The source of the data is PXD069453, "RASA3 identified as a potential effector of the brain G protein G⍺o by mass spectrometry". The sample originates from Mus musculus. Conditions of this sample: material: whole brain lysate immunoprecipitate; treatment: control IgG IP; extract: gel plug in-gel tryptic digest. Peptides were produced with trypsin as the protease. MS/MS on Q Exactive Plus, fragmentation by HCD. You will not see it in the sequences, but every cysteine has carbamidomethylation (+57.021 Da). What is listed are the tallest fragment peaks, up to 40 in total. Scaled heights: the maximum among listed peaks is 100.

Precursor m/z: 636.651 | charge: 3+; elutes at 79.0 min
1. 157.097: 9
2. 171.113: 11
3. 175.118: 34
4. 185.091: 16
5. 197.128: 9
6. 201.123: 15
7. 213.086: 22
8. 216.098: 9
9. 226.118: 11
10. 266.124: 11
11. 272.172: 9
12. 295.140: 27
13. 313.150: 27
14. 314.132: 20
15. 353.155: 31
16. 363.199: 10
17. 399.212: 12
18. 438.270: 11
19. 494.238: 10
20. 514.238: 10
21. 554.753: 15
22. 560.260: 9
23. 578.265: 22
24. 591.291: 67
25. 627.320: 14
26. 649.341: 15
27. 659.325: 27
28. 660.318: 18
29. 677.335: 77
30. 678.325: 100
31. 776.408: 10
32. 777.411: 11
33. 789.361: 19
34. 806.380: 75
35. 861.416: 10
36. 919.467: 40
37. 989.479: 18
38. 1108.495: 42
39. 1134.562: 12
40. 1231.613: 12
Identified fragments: y1 = 175.118, y3 = 363.199, y4 = 494.238, y5 = 591.291, y6 = 678.325, y7 = 806.380, y8 = 919.467, y10 = 1134.562, y11 = 1231.613, b3 = 266.124, b4 = 353.155, b6 = 578.265, b7 = 677.335, b9 = 861.416, b10 = 989.479, b13++ = 659.325, y7-NH3 = 789.361, b6-H2O = 560.260, b7-NH3 = 660.318, a7 = 649.341, SP-CO internal = 157.097, SP internal = 185.091, VP internal = 197.128, SQ internal = 216.098, PQ internal = 226.118, SPQ-H2O internal = 295.140, SPQ internal = 313.150
Best hit: GAHSPQVPSQLQSPMTSR - 0.99
Modified residues: none | Monoisotopic mass: 1906.9319 Da | Backbone bonds with an ion: 13 of 17 | Organism: Mus musculus | Measured neutral mass: 1906.931 Da